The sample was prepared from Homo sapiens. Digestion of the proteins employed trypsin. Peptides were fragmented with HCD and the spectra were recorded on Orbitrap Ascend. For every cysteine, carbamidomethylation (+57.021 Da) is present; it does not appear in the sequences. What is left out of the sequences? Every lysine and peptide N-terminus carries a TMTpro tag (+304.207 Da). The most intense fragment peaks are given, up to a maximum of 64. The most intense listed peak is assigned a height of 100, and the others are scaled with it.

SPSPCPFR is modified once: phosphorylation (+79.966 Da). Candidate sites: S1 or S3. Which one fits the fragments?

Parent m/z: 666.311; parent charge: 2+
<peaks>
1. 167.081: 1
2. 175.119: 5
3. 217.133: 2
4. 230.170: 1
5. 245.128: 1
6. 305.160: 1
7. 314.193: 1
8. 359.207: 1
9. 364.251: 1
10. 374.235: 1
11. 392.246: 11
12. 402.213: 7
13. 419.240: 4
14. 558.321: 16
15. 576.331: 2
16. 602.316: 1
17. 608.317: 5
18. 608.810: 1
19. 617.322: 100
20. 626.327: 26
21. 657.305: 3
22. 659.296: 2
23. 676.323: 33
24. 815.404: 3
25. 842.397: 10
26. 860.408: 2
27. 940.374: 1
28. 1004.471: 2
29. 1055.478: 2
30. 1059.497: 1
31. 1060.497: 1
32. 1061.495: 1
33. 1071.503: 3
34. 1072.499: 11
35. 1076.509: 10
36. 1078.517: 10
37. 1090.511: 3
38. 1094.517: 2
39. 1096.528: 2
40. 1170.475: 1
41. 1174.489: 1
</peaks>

The modification is placed on S3, which gives SPS[+79.9663]PCPFR. Ion evidence (b1 at 392.246 and y7 at 940.374) fits S3, not S1.

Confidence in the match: 0.98
Ions assigned: 175.119 y1, 419.240 y3, 676.323 y5, 940.374 y7, 392.246 b1, 305.160 y2-NH3, 402.213 y3-NH3, 659.296 y5-NH3, 842.397 y7-H3PO4, 558.321 b3-H3PO4, 815.404 b5-H3PO4, 364.251 a1, 617.322 p-H3PO4++, 657.305 p-H2O++, 217.133 internal-PF-CO, 245.128 internal-PF